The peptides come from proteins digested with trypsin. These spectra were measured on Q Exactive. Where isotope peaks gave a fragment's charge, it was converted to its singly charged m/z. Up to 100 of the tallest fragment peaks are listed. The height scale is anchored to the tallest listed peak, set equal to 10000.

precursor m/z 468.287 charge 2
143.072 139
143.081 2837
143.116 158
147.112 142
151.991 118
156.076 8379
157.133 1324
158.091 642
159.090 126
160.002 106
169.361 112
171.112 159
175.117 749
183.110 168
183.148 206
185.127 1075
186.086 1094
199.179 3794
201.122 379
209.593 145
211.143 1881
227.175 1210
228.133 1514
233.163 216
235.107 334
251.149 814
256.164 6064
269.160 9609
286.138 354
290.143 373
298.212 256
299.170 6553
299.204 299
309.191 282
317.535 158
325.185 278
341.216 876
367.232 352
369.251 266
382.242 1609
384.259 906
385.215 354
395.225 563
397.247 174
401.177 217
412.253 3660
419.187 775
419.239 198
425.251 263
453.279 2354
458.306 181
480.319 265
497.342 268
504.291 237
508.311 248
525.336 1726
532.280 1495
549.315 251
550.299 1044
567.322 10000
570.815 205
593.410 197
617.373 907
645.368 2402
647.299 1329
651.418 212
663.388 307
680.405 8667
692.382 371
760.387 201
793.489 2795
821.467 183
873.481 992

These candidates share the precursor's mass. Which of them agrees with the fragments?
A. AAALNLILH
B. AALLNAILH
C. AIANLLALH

Answer: B
Series b and y, matched ions: 6 for A, 11 for B and 6 for C.

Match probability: 0.99
Assigned peaks:
b2: 143.081
y1: 156.076
internal-AL-CO: 157.133
internal-NA-CO: 158.091
internal-AL: 185.127
internal-NA: 186.086
internal-LL-CO: 199.179
internal-LL: 227.175
internal-LN: 228.133
y2-H2O: 251.149
b3: 256.164
y2: 269.160
internal-ALL: 298.212
internal-LNA: 299.170
internal-LLN: 341.216
b4: 369.251
y3: 382.242
y7^2: 397.247
internal-ALLN: 412.253
y4: 453.279
y5-NH3: 550.299
y5: 567.322
y6: 680.405
y7: 793.489